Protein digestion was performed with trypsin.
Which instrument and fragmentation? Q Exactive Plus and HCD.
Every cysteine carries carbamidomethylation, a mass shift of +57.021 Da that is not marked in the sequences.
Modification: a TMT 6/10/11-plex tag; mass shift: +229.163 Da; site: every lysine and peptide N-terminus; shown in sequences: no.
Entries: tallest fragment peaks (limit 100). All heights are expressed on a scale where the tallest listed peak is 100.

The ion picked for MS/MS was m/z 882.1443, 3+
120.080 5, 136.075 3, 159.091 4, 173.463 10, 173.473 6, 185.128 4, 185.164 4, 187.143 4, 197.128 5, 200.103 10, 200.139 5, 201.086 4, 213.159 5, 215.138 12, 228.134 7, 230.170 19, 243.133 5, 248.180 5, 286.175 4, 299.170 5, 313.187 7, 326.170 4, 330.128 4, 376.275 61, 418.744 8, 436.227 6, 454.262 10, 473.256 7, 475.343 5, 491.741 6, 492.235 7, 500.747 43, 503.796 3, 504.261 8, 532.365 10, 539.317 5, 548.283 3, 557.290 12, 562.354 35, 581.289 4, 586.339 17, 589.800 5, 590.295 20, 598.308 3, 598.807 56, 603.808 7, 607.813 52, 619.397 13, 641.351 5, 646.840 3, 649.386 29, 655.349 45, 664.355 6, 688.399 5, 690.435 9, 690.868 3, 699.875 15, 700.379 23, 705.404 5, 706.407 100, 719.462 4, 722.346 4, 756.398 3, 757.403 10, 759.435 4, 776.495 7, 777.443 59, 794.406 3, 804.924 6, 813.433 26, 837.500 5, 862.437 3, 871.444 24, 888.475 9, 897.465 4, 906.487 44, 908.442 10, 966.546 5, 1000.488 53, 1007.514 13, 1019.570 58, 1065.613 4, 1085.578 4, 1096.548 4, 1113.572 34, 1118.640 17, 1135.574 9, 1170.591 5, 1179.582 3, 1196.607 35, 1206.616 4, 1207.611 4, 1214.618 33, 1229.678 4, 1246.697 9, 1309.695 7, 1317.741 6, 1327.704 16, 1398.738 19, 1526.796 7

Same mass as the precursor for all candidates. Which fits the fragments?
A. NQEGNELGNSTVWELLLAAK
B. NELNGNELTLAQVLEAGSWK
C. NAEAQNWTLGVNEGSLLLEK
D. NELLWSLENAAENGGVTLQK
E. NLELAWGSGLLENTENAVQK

B; NELNGNELTLAQVLEAGSWK. Per candidate, the matched b and y ions number 1 for A, 21 for B, 1 for C, 3 for D and 2 for E.

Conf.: 99%
Peak labels:
  376.275 y1
  562.354 y2
  649.386 y3
  706.407 y4
  777.443 y5
  906.487 y6
  1019.570 y7
  1118.640 y8
  1246.697 y9
  1317.741 y10
  473.256 b2
  586.339 b3
  700.379 b4
  757.403 b5
  871.444 b6
  1000.488 b7
  1113.572 b8
  1214.618 b9
  1327.704 b10
  1398.738 b11
  1526.796 b12
  688.399 y4-H2O
  759.435 y5-H2O
  888.475 y6-H2O
  1229.678 y9-NH3
  1096.548 b8-NH3
  1196.607 b9-H2O
  1309.695 b10-H2O
  1085.578 a8
  185.128 LA internal
  185.164 VL-CO internal
  187.143 LT-CO internal
  197.128 LT-H2O internal
  200.103 AQ internal
  200.139 LN-CO internal
  201.086 EA internal
  213.159 VL internal
  215.138 LT internal
  228.134 LN internal
  243.133 EL internal
  286.175 TLA internal
  299.170 AQV internal
  313.187 LAQ internal
  159.091 W immonium
  230.170 intact tag
Likely interfering peptide: VYGMNNVQAEELVEFASGVK (3+, m/z 881.47): y2 475.343, y3 532.365, y4 619.397, y5 690.435, b5 794.406, y6 837.500, b6 908.442, y7 966.546, b7 1007.514, y8 1065.613, b8 1135.574, b9 1206.616